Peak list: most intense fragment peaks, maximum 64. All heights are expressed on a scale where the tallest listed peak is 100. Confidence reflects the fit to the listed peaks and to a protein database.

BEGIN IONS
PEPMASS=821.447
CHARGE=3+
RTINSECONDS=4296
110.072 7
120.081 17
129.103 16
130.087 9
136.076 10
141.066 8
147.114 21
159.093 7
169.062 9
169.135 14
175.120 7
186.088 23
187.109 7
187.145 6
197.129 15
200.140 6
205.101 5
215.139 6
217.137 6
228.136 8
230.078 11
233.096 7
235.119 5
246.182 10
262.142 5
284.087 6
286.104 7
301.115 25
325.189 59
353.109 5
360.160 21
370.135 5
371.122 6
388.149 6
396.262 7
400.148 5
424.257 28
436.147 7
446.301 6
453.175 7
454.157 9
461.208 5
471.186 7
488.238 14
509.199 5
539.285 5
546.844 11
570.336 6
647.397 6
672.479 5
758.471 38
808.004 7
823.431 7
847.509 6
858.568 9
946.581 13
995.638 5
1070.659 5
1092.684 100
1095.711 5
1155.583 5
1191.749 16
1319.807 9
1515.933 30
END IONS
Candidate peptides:
  ANDSTMLDVPVQVPHSVLLSLVK	0.99
PTMs: none; Formula: C109H184N28O34S; Calculated monoisotopic mass: 2461.3250 Da; Explained intensity: 75%; Cleavages seen: 13 of 22; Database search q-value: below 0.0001; Residues whose order the peaks leave open: A1-N2, T5-D8, P10-V11, S16-L19, S20-L21
Peak annotations: 110.072: imm. H, 129.103: y1-H2O, 130.087: y1-NH3, 147.114: y1, 169.062: b2-NH3, 169.135: VP-CO internal, 186.088: b2, 187.109: SV internal, 197.129: VP internal, 200.140: VQ-CO internal, 205.101: TM-CO internal, 215.139: y4-NH3^2+, 228.136: VQ internal, 230.078: ND internal, 233.096: TM internal, 235.119: PH internal, 246.182: y2, 284.087: b3-NH3, 301.115: b3, 325.189: PVQ internal, 360.160: MLD internal, 370.135: b4-H2O, 371.122: b4-NH3, 388.149: b4, 424.257: VPVQ internal, 446.301: y4, 461.208: TMLD internal, 471.186: b5-H2O, 546.844: y10^2+, 758.471: y14^2+, 808.004: y15^2+, 858.568: y8, 995.638: y9, 1092.684: y10, 1191.749: y11, 1319.807: y12, 1515.933: y14

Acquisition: Peptides were generated by digestion with trypsin. Dissociation method: HCD.